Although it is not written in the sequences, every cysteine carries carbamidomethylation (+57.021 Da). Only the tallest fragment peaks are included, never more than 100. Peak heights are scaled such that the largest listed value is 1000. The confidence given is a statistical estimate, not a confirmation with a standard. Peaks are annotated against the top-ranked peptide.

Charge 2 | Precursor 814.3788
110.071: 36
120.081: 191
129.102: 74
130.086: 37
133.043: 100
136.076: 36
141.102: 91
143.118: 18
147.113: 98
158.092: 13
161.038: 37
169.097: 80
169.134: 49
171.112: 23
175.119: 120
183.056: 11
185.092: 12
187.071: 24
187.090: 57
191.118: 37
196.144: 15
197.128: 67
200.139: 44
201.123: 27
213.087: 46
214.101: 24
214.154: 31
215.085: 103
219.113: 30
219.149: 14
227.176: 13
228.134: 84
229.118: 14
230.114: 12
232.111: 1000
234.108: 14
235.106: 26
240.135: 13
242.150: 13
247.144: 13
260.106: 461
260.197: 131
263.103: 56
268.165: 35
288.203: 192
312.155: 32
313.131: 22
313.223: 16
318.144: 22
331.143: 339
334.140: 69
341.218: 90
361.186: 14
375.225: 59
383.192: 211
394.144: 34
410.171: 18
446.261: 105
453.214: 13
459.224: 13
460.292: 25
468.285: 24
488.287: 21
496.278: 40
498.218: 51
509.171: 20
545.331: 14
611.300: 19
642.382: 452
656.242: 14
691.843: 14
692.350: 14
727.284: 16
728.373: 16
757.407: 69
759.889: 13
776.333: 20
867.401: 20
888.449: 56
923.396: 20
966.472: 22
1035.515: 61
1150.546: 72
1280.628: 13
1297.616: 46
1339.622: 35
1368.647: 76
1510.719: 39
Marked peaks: imm. F = 120.081 | y1-H2O = 129.102 | y1-NH3 = 130.086 | a1 = 133.043 | VA-CO internal = 143.118 | y1 = 147.113 | PV-CO internal = 169.134 | VA internal = 171.112 | DP-CO internal = 185.092 | AD internal = 187.071 | AF-CO internal = 191.118 | PV internal = 197.128 | DL-CO internal = 201.123 | DP internal = 213.087 | AF internal = 219.113 | DL internal = 229.118 | a2 = 232.111 | FD-CO internal = 235.106 | b2 = 260.106 | y2 = 260.197 | FD internal = 263.103 | PVA internal = 268.165 | DPV internal = 312.155 | b3-H2O = 313.131 | b3 = 331.143 | AFD internal = 334.140 | y3 = 375.225 | DPVA internal = 383.192 | DFM internal = 394.144 | FDF internal = 410.171 | y4 = 446.261 | PVADL internal = 496.278 | DFMD internal = 509.171 | y5 = 545.331 | y6 = 642.382 | y7 = 757.407 | y8 = 888.449 | y9 = 1035.515 | y10 = 1150.546 | y11 = 1297.616 | y12 = 1368.647
First choice: CVAFDFMDPVADLK [99%]
Modified residues: only the fixed ones
Calculated mass: 1626.7422 Da
Mass error: +0.5 ppm
Explained intensity: 73%
Backbone bonds with an ion: 12 of 13
Neutral mass: 1626.743 Da
Cleavage: one end was not made by the enzyme

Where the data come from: Species listed for the study: Spodoptera frugiperda and Trichoplusia ni. Recorded for this sample: strain: Sf21; material: cells; extract: tryptic peptides, high pH reversed-phase prefractionated; method: MaxQuant Andromeda peak list, HCD FTMS. Digestion was done with trypsin. These are deconvoluted peaks, so an ion of higher charge, the precursor included, can appear at its 1+ m/z.